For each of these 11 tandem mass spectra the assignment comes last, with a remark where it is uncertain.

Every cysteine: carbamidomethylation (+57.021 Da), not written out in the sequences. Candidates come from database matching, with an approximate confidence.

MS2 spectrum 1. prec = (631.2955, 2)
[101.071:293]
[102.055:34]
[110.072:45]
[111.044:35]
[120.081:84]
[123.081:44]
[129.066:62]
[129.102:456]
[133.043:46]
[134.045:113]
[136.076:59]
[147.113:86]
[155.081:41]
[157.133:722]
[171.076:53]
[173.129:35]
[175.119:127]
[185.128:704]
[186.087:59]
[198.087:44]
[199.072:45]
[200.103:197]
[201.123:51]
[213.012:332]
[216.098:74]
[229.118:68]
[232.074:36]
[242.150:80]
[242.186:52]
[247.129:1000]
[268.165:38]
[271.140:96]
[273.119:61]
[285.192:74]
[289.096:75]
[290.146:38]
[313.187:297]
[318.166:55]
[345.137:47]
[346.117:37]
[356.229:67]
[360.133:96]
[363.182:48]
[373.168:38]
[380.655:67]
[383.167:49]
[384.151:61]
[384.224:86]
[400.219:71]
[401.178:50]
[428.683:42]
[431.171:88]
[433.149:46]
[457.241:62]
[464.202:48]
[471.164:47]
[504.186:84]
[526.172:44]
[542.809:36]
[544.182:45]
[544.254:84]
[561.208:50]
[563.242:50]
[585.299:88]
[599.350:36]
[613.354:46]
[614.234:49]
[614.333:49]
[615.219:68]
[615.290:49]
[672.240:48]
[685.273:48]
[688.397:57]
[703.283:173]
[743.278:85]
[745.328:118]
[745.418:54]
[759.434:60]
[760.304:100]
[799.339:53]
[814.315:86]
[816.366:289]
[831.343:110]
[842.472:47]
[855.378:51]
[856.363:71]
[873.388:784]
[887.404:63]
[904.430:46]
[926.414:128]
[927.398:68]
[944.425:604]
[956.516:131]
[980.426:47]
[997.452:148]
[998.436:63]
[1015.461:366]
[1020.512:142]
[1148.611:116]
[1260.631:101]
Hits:
- ALQSGQCAGAALD, confident, 99%
Fragment annotation: y1 at 134.045; y2 at 247.129; y3 at 318.166; b2 at 185.128; b3 at 313.187; b4 at 400.219; b5 at 457.241; b6 at 585.299; b7 at 745.328; b8 at 816.366; b9 at 873.388; b10 at 944.425; b11 at 1015.461; y2-H2O at 229.118; b8-NH3 at 799.339; b9-H2O at 855.378; b9-NH3 at 856.363; b10-H2O at 926.414; b10-NH3 at 927.398; b11-H2O at 997.452; b11-NH3 at 998.436; a2 at 157.133; a3 at 285.192; internal AG at 129.066; internal GQ at 186.087; internal QS-H2O at 198.087; internal AGA at 200.103; internal QS at 216.098; internal CA at 232.074; internal LQ at 242.150; internal AGAA at 271.140; internal QSG at 273.119; internal QC at 289.096; internal GQC at 346.117; internal QCA at 360.133; internal QSGQ at 401.178; internal SGQC at 433.149; imm Q at 101.071; imm C(cam) at 133.043

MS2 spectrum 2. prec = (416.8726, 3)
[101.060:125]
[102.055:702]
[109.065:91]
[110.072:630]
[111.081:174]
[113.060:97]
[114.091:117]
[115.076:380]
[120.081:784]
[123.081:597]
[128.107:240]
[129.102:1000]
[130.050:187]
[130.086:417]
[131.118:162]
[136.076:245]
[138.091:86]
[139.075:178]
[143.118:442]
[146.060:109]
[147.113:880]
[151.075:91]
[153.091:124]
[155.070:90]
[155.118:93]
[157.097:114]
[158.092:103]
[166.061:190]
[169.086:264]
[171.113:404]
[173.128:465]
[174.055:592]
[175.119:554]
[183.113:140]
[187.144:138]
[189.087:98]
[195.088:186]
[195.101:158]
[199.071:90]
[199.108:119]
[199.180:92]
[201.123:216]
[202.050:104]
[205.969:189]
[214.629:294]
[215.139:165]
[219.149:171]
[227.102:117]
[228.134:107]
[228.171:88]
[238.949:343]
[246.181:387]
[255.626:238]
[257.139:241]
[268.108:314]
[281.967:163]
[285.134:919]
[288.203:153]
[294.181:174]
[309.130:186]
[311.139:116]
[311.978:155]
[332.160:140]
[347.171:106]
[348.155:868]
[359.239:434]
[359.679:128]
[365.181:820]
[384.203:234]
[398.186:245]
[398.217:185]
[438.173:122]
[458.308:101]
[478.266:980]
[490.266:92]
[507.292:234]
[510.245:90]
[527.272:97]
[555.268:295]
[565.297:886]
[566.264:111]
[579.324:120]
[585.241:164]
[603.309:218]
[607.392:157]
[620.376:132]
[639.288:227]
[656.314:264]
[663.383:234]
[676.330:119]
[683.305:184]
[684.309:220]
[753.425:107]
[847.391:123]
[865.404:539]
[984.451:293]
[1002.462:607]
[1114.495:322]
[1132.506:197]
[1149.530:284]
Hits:
- VFHGNESLW(diox)K, fairly confident, 90%
Fragment annotation: y1 at 147.113; y2 at 365.181; y3 at 478.266; y4 at 565.297; y7 at 865.404; y8 at 1002.462; y9 at 1149.530; b3 at 384.203; b5 at 555.268; b6 at 684.309; y1-H2O at 129.102; y1-NH3 at 130.086; y2-H2O at 347.171; y2-NH3 at 348.155; y5-H2O at 676.330; y7-H2O at 847.391; y8-H2O at 984.451; y9-NH3 at 1132.506; y9-H2O^2 at 566.264; a2 at 219.149; a5 at 527.272; a6 at 656.314; internal HGN at 309.130; internal HGNE at 438.173; imm E at 102.055; imm H at 110.072; imm F at 120.081

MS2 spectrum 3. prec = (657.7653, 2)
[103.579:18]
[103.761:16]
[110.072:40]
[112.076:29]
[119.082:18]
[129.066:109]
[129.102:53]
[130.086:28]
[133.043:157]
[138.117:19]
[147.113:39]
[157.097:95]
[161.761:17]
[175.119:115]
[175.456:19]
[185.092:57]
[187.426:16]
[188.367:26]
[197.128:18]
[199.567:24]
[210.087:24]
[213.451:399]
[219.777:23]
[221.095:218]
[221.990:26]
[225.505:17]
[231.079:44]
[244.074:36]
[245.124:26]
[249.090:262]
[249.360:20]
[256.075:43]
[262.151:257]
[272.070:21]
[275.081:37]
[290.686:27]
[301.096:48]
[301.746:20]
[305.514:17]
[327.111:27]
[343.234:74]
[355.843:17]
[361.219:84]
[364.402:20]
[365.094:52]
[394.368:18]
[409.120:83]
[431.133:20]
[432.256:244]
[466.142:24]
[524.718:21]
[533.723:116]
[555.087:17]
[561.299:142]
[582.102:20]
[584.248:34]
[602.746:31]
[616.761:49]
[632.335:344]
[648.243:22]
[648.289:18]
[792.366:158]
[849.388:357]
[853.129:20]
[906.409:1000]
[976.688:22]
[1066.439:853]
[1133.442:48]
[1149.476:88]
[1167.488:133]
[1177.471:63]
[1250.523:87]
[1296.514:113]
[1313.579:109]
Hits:
- M(ox)TCGGCAEAVSR, confident, 99%
Fragment annotation: y1 at 175.119; y2 at 262.151; y3 at 361.219; y4 at 432.256; y5 at 561.299; y6 at 632.335; y7 at 792.366; y8 at 849.388; y9 at 906.409; y10 at 1066.439; y10^2 at 533.723; y11 at 1167.488; y11^2 at 584.248; b2 at 249.090; b3 at 409.120; b4 at 466.142; y2-NH3 at 245.124; y10-H2O^2 at 524.718; y11-H2O at 1149.476; b2-CH4SO at 185.092; b2-H2O at 231.079; a2 at 221.095; internal CGG at 275.081; imm C(cam) at 133.043

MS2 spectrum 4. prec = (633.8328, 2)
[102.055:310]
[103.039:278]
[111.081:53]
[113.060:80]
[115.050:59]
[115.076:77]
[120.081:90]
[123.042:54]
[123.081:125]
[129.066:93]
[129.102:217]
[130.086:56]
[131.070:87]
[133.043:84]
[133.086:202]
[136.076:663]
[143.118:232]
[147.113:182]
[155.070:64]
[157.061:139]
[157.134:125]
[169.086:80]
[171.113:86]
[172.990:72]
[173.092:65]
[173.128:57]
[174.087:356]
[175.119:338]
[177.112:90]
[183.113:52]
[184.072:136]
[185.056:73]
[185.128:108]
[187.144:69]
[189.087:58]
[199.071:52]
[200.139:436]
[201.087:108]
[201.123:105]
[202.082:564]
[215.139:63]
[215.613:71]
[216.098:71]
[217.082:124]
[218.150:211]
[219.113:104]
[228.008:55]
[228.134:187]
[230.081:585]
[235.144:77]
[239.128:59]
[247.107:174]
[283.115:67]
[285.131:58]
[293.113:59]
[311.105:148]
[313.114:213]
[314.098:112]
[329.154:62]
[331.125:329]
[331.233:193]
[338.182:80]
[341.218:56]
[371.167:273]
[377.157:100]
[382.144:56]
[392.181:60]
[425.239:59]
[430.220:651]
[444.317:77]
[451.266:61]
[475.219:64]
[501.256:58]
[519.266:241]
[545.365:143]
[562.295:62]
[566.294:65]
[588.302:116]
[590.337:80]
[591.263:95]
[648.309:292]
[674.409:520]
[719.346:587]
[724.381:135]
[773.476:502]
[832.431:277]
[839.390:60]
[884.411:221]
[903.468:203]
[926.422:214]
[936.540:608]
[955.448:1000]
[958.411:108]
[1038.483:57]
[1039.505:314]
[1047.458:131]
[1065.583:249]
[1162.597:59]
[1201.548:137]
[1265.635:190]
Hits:
- NSEYVETIIAK, confident, 99%
Fragment annotation: y1 at 147.113; y2 at 218.150; y3 at 331.233; y4 at 444.317; y5 at 545.365; y6 at 674.409; y7 at 773.476; y8 at 936.540; y9 at 1065.583; b2 at 202.082; b3 at 331.125; y1-H2O at 129.102; y1-NH3 at 130.086; y2-H2O at 200.139; y2-NH3 at 201.123; b2-H2O at 184.072; b2-NH3 at 185.056; b3-H2O at 313.114; b3-NH3 at 314.098; a2 at 174.087; internal EYV at 392.181; imm E at 102.055; imm Y at 136.076

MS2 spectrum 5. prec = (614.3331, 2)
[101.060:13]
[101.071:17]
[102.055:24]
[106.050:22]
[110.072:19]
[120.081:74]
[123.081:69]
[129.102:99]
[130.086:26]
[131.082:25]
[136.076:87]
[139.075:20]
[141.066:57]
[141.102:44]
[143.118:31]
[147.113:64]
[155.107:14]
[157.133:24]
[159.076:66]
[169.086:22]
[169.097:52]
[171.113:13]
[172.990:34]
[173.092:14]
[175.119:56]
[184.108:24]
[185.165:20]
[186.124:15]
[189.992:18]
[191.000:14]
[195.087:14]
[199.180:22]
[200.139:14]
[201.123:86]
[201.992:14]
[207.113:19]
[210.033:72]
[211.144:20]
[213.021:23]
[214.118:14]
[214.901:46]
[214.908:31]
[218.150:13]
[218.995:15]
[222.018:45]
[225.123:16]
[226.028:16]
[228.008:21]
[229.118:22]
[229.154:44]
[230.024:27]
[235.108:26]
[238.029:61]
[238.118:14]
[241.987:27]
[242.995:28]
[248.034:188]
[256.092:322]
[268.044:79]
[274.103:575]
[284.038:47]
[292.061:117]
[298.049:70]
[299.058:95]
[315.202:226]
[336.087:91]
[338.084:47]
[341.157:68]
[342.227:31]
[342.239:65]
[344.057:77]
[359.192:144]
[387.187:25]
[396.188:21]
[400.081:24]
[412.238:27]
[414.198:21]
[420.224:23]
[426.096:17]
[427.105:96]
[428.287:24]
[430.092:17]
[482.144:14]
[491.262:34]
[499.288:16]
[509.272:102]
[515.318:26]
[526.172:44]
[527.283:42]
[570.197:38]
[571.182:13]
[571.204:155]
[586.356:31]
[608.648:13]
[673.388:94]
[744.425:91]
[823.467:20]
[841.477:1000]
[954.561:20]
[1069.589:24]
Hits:
- ASDLPASASLPAK, confident, 99%
Fragment annotation: y1 at 147.113; y2 at 218.150; y3 at 315.202; y4 at 428.287; y5 at 515.318; y6 at 586.356; y7 at 673.388; y8 at 744.425; y9 at 841.477; y10 at 954.561; y11 at 1069.589; b2 at 159.076; b3 at 274.103; b4 at 387.187; y1-H2O at 129.102; y1-NH3 at 130.086; y2-H2O at 200.139; y2-NH3 at 201.123; y9-H2O at 823.467; y9-H2O^2 at 412.238; b2-H2O at 141.066; b3-H2O at 256.092; a2 at 131.082; a4 at 359.192; internal PA-CO at 141.102; internal PA at 169.097; internal LP at 211.144; internal DL at 229.118; internal PASAS at 414.198; internal PASASL at 527.283

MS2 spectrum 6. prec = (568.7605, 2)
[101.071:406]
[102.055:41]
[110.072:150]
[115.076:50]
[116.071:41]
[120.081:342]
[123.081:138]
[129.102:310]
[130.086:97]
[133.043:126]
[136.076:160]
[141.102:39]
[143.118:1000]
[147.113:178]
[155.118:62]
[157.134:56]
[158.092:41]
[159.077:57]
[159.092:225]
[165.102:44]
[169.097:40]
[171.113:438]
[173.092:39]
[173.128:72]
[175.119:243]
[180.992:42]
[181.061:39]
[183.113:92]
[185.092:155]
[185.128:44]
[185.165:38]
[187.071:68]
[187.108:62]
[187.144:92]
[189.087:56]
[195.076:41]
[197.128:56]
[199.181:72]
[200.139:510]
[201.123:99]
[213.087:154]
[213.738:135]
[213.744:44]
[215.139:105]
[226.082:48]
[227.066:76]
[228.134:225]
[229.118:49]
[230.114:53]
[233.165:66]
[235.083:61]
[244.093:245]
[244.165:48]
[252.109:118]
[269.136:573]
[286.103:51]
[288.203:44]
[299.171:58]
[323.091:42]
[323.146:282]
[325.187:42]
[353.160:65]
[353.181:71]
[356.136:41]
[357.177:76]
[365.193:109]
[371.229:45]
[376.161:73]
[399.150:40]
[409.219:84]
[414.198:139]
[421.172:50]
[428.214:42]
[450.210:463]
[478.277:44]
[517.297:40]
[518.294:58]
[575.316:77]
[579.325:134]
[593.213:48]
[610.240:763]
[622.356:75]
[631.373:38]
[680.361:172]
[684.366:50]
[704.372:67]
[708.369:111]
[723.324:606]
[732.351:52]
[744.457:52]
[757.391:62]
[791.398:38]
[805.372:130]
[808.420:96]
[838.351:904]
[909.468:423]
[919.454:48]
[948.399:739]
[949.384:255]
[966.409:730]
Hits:
- AVQDLCGW(diox)R, fairly confident, 90%
Fragment annotation: y1 at 175.119; y3 at 450.210; y4 at 610.240; y5 at 723.324; y6 at 838.351; y7 at 966.409; b2 at 171.113; b3 at 299.171; b4 at 414.198; y1-NH3 at 158.092; y2-NH3 at 376.161; y4-NH3 at 593.213; y7-H2O at 948.399; y7-NH3 at 949.384; a2 at 143.118; internal VQ-CO at 200.139; internal DL-CO at 201.123; internal VQ at 228.134; internal DL at 229.118; internal QD at 244.093; internal QDL at 357.177; imm Q at 101.071; imm C(cam) at 133.043; imm W at 159.092

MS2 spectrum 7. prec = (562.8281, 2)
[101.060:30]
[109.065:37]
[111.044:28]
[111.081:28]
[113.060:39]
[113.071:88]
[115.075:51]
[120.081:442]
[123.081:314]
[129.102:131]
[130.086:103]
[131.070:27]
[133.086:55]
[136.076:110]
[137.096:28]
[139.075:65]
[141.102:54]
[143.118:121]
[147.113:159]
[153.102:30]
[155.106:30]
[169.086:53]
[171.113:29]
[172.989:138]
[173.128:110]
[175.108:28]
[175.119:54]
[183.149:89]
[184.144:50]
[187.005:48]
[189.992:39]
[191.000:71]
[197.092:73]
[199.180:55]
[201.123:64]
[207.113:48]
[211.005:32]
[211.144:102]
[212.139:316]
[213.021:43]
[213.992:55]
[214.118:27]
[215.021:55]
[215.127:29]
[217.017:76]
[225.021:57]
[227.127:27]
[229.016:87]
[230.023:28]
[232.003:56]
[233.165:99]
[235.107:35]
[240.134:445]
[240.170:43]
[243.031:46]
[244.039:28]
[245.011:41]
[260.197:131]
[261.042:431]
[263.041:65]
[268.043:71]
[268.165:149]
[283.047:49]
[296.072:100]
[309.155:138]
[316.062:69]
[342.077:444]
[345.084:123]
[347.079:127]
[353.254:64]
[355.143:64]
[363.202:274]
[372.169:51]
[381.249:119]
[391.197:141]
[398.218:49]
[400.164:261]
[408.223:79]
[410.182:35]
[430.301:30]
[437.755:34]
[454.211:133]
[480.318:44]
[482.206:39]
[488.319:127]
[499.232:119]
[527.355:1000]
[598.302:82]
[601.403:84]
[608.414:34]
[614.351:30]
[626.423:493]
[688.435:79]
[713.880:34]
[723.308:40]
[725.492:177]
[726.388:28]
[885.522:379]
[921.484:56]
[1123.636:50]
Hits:
- (+26)-VNCVVPGIIK, leaning, 80%
Fragment annotation: y1 at 147.113; y2 at 260.197; y4 at 430.301; y5 at 527.355; y6 at 626.423; y7 at 725.492; y8 at 885.522; b2 at 240.134; b3 at 400.164; b4 at 499.232; b5 at 598.302; y1-H2O at 129.102; y1-NH3 at 130.086; b4-NH3 at 482.206; a2 at 212.139; a3 at 372.169; internal PGI at 268.165; internal PGII at 381.249

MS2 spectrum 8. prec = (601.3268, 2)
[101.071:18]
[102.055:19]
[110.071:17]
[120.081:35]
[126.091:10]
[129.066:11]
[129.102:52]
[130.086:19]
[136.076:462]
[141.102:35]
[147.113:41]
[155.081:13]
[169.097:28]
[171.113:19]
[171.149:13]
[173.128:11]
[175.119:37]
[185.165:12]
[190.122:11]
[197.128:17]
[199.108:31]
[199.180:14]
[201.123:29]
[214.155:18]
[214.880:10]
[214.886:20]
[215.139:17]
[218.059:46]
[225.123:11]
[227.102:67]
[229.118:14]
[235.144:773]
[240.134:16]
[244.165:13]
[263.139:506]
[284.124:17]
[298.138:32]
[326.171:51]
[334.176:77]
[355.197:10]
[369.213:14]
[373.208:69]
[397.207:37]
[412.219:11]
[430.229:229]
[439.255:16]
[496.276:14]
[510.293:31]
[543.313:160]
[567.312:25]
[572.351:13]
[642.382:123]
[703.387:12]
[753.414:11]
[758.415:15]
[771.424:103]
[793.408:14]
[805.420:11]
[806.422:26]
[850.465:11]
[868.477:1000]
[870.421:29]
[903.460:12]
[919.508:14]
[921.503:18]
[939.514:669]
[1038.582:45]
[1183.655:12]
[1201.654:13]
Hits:
- YVAPEVLGPEK, confident, 99%
Fragment annotation: y1 at 147.113; y3 at 373.208; y4 at 430.229; y5 at 543.313; y6 at 642.382; y7 at 771.424; y8 at 868.477; y9 at 939.514; y10 at 1038.582; b2 at 263.139; b3 at 334.176; y1-H2O at 129.102; y1-NH3 at 130.086; y3-H2O at 355.197; y4-H2O at 412.219; y7-H2O at 753.414; y8-H2O at 850.465; y9-H2O at 921.503; a2 at 235.144; internal AP-CO at 141.102; internal GP at 155.081; internal AP at 169.097; internal VA at 171.113; internal PE-CO at 199.108; internal EV-CO at 201.123; internal PE at 227.102; internal EV at 229.118; internal GPE at 284.124; internal APE at 298.138; internal PEV at 326.171; internal VAPE at 397.207; internal PEVL at 439.255; internal PEVLG at 496.276; imm E at 102.055; imm Y at 136.076

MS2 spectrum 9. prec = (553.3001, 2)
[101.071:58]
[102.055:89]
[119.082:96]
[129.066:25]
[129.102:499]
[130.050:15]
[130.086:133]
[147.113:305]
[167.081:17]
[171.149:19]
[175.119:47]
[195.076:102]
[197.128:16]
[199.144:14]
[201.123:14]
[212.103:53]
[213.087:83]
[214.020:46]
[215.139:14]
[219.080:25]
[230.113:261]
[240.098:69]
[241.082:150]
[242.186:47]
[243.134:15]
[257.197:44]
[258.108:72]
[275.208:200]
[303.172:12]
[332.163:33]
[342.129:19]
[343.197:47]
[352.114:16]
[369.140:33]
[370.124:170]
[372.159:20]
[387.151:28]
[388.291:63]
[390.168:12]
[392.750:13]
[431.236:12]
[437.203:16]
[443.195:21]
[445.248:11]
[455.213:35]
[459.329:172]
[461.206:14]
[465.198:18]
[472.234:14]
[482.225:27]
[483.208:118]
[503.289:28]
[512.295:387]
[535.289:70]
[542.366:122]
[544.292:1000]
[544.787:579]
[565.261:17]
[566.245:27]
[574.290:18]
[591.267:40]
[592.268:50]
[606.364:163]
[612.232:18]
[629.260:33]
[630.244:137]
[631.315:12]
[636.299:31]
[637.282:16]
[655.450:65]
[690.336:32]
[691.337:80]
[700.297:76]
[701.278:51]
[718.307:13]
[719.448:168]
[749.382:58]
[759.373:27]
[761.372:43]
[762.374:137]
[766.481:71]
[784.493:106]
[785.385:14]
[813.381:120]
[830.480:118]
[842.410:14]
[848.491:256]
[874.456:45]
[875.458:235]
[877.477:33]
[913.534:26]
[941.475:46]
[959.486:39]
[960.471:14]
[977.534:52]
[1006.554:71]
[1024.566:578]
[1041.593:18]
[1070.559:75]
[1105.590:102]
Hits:
- QEELM(ox)ALKK, confident, 99%
Fragment annotation: y1 at 147.113; y2 at 275.208; y3 at 388.291; y4 at 459.329; y5 at 606.364; y6 at 719.448; y7 at 848.491; y8 at 977.534; b2 at 258.108; b3 at 387.151; b6 at 718.307; b8 at 959.486; y1-H2O at 129.102; y1-NH3 at 130.086; y2-H2O at 257.197; y5-CH4SO at 542.366; y6-CH4SO at 655.450; y7-CH4SO at 784.493; y7-H2O at 830.480; y8-CH4SO at 913.534; b2-H2O at 240.098; b2-NH3 at 241.082; b3-H2O at 369.140; b3-NH3 at 370.124; b4-H2O at 482.225; b4-NH3 at 483.208; b5-H2O at 629.260; b5-NH3 at 630.244; b6-H2O at 700.297; b6-NH3 at 701.278; b7-H2O at 813.381; b8-H2O at 941.475; a1 at 101.071; a2 at 230.113; precursor-H2O^2 at 544.292; precursor-NH3^2 at 544.787; precursor at 1105.590; internal EL-CO at 215.139; internal M(ox)A at 219.080; internal LK at 242.186; internal EL at 243.134; internal LM(ox)A at 332.163; internal ELM(ox)-H2O at 372.159; internal ELM(ox) at 390.168; internal LM(ox)AL at 445.248; internal ELM(ox)A at 461.206; imm E at 102.055

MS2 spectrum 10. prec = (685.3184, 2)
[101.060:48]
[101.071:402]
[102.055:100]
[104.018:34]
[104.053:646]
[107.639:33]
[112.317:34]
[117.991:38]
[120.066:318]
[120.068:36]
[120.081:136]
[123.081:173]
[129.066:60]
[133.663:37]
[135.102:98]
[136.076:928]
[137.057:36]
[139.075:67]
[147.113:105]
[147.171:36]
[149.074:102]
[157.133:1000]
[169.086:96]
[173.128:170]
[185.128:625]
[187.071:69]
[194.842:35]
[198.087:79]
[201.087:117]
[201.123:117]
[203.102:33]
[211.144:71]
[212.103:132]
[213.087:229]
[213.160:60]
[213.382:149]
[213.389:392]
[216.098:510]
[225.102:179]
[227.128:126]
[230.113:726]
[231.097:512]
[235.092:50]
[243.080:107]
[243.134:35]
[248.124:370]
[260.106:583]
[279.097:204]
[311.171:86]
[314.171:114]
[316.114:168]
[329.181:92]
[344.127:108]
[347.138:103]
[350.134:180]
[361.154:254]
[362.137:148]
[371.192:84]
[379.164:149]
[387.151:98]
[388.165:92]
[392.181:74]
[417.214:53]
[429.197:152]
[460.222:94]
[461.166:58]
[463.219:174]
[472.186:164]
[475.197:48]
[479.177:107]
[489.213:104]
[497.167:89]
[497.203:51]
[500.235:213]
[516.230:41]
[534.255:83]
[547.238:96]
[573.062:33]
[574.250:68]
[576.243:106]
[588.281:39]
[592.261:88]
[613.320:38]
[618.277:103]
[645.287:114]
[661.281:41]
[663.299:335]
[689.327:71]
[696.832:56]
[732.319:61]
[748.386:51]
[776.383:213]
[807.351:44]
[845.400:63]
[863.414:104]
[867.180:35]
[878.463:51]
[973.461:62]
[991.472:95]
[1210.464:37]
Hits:
- ALYDAELSQMQT, confident, 99%
Fragment annotation: y1 at 120.066; y2 at 248.124; y3 at 379.164; b2 at 185.128; b4 at 463.219; b5 at 534.255; b6 at 663.299; b7 at 776.383; b8 at 863.414; b9 at 991.472; y1-H2O at 102.055; y2-H2O at 230.113; y2-NH3 at 231.097; y3-H2O at 361.154; y3-NH3 at 362.137; y4-H2O at 489.213; y5-H2O at 576.243; y6-H2O at 689.327; b6-H2O at 645.287; b8-H2O at 845.400; b9-H2O at 973.461; a2 at 157.133; a7 at 748.386; internal LS-CO at 173.128; internal DA at 187.071; internal SQ-H2O at 198.087; internal AE at 201.087; internal LS at 201.123; internal SQ at 216.098; internal EL at 243.134; internal QM at 260.106; internal YD at 279.097; internal LSQ-H2O at 311.171; internal AEL at 314.171; internal DAE at 316.114; internal LSQ at 329.181; internal SQM at 347.138; internal YDA at 350.134; internal QMQ at 388.165; internal LYD at 392.181; internal DAEL at 429.197; internal LSQM at 460.222; internal SQMQ at 475.197; internal YDAE at 479.177; imm Q at 101.071; imm M at 104.053; imm Y at 136.076

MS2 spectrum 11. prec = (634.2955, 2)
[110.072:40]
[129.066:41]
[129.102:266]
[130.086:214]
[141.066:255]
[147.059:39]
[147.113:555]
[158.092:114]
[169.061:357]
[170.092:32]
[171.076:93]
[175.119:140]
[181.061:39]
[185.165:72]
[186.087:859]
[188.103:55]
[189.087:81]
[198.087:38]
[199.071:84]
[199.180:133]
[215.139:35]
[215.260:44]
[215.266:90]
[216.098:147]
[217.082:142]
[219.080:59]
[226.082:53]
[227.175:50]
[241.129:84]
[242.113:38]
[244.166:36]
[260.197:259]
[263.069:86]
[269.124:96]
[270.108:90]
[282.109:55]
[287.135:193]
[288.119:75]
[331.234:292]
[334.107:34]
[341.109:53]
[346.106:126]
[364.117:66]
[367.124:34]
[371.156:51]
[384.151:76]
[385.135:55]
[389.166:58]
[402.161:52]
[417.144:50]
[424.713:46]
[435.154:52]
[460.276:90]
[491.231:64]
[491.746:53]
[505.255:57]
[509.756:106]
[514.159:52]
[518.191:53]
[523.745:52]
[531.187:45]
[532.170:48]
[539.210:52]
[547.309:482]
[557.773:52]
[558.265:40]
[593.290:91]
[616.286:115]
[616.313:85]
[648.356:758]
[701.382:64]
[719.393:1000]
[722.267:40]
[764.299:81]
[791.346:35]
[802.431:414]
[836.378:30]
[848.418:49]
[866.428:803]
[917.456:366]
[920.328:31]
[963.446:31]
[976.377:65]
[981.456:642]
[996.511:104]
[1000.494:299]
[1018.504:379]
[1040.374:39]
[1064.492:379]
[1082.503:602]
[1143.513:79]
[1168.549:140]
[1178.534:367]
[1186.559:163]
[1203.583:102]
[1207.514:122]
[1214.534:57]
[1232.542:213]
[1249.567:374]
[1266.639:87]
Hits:
- ANTDM(ox)ATSEALK, confident, 99%
Fragment annotation: y1 at 147.113; y2 at 260.197; y3 at 331.234; y4 at 460.276; y5 at 547.309; y6 at 648.356; y7 at 719.393; y8 at 866.428; y9 at 981.456; y9^2 at 491.231; y10 at 1082.503; b2 at 186.087; b3 at 287.135; b4 at 402.161; y1-H2O at 129.102; y1-NH3 at 130.086; y7-H2O at 701.382; y8-CH4SO at 802.431; y8-H2O at 848.418; y8-H2O^2 at 424.713; y9-CH4SO at 917.456; y9-H2O at 963.446; y10-CH4SO at 1018.504; y10-H2O at 1064.492; y11-H2O at 1178.534; b2-NH3 at 169.061; b3-H2O at 269.124; b3-NH3 at 270.108; b4-H2O at 384.151; b4-NH3 at 385.135; b5-H2O at 531.187; b5-NH3 at 532.170; b9-NH3 at 920.328; a2 at 158.092; internal TS-H2O at 171.076; internal NT-CO at 188.103; internal TS at 189.087; internal NT-H2O at 198.087; internal TD-H2O at 199.071; internal NT at 216.098; internal TD at 217.082; internal M(ox)A at 219.080; internal DM(ox) at 263.069; internal SEA at 288.119; internal DM(ox)A at 334.107; internal TDM(ox)-H2O at 346.106; internal TDM(ox) at 364.117; internal ATSE at 389.166; internal TDM(ox)A at 435.154

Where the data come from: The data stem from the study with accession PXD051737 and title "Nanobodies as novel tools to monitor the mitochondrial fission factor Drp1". Species of origin: Homo sapiens. Proteins were proteolysed with trypsin. The instrument in this experiment was Q Exactive HF. Fragment m/z values are singly charged equivalents where a charge could be assigned, and as recorded otherwise.